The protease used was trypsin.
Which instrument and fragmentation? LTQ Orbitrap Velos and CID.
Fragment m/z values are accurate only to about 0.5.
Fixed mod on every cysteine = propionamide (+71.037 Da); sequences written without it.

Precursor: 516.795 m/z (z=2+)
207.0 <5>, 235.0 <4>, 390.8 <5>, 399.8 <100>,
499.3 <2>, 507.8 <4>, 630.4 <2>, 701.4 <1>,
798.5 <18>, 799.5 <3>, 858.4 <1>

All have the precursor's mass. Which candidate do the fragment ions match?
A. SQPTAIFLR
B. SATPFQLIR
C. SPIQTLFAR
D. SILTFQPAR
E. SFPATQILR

Option E: SFPATQILR. Totals of matched b and y ions: 1 for A, 1 for B, 1 for C, 1 for D and 6 for E.

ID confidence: very high, 99%
Fragment ions: 207.0 [a2], 235.0 [b2], 390.8 [y7-H2O 2+], 399.8 [y7 2+], 507.8 [p-H2O 2+], 630.4 [y5], 701.4 [y6], 798.5 [y7], 799.5 [y7 isotope], 858.4 [b8]